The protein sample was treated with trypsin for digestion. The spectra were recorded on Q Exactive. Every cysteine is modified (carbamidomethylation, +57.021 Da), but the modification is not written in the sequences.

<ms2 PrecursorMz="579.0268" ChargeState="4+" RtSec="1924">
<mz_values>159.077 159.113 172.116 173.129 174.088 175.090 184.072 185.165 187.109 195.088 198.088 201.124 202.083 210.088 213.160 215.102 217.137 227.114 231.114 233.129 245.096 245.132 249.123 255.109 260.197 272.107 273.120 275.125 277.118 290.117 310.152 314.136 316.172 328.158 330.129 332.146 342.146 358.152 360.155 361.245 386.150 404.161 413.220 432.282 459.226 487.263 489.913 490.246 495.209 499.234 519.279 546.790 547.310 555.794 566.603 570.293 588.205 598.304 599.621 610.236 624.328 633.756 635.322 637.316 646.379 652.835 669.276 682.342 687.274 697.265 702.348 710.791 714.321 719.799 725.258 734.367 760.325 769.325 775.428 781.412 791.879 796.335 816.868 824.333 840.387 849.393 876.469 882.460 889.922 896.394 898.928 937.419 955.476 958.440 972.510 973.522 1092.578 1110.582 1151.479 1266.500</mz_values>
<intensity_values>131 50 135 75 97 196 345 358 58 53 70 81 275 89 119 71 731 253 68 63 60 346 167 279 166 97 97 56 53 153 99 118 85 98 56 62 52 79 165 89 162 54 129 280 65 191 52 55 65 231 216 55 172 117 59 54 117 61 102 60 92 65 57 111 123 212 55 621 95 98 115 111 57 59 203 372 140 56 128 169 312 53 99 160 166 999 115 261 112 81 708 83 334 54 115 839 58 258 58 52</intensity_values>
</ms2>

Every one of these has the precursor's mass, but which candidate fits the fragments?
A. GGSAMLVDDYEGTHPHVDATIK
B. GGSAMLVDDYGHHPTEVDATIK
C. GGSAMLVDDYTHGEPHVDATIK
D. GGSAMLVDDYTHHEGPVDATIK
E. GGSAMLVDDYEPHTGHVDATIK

GGSAMLVDDYGHHPTEVDATIK, choice B.

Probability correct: 99%
Annotation:
159.077,int. SA
174.088,a3
184.072,b3-H2O
185.165,int. LV-CO
187.109,int. VD-CO
195.088,int. GH
202.083,b3
213.160,int. LV
215.102,int. VD
217.137,int. ML-CO
245.132,int. ML
255.109,b4-H2O
260.197,y2
272.107,int. SAM-H2O
273.120,b4
275.125,int. HH
290.117,int. SAM
316.172,int. AML
330.129,int. VDD
332.146,int. GHH
358.152,int. YGH
361.245,y3
386.150,b5-H2O
404.161,b5
432.282,y4
459.226,int. MLVD
487.263,y9²⁺
489.913,y13³⁺
490.246,y13³⁺ M+1
495.209,int. YGHH
499.234,b6-H2O
546.790,y10-H2O²⁺
547.310,y5
555.794,y10²⁺
566.603,y15³⁺
598.304,b7-H2O
599.621,y16³⁺
624.328,y11²⁺
637.316,y17³⁺
646.379,y6
652.835,y12²⁺
734.367,y13²⁺
775.428,y7
791.879,y14²⁺
840.387,y15-H2O²⁺
849.393,y15²⁺
876.469,y8
889.922,y16-H2O²⁺
898.928,y16²⁺
955.476,y17²⁺
973.522,y9
1092.578,y10-H2O
1110.582,y10